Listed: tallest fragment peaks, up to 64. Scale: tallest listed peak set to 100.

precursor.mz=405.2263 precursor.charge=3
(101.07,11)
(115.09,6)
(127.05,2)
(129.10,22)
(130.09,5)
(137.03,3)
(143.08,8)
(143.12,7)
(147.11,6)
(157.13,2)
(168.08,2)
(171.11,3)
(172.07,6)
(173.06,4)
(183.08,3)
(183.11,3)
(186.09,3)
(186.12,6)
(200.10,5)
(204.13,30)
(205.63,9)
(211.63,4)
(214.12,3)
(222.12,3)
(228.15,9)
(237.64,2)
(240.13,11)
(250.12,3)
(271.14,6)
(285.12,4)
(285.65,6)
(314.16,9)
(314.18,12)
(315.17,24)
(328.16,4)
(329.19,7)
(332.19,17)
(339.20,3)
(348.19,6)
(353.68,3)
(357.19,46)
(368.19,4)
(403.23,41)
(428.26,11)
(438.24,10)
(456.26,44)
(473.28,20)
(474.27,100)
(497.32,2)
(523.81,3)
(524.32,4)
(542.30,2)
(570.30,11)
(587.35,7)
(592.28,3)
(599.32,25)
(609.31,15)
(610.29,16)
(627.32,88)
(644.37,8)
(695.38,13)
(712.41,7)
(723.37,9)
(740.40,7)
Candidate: RAEVNGLAAQGK (0.99)
Mods: none | Elemental formula: C50H88N18O17 | Mass error: -0.3 ppm | Explained intensity: 85% | Backbone bonds with an ion: 10 of 11 | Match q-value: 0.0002 | Protein: Fructose-bisphosphate aldolase C (ALDOC, P09972) | Position in protein: 331-342 | Organism: Homo sapiens | Observed mass: 1212.657 Da | Residues whose order the peaks leave open: R1-A2
Fragment matches: 101.07 imm(Q), 115.09 internal AA-CO, 129.10 y1-H2O, 130.09 y1-NH3, 143.08 internal AA, 143.12 internal GL-CO, 147.11 y1, 171.11 internal GL, 172.07 internal NG, 186.09 internal QG, 186.12 y2-H2O, 200.10 internal AQ, 204.13 y2, 214.12 internal VN, 228.15 b2, 237.64 y5(2+), 271.14 internal VNG, 285.65 b5(2+), 314.16 b6(2+), 314.18 y3-H2O, 315.17 y3-NH3, 328.16 internal AAQG, 329.19 a3, 332.19 y3, 357.19 b3, 403.23 y4, 428.26 a4, 438.24 b4-H2O, 456.26 b4, 474.27 y5, 542.30 a5, 570.30 b5, 587.35 y6, 599.32 a6, 609.31 b6-H2O, 610.29 b6-NH3, 627.32 b6, 644.37 y7, 712.41 a7, 723.37 b7-NH3, 740.40 b7

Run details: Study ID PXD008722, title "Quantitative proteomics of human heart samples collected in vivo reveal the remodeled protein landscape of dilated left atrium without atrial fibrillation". The material is from Homo sapiens. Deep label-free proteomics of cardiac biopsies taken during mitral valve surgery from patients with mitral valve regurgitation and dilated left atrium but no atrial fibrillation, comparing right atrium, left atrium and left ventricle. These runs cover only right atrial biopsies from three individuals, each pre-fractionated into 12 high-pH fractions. The sample: material: right atrium biopsy; clinical group: mitral valve regurgitation; fraction: 8. Protease: trypsin. Instrument = Q Exactive; fragmentation = HCD.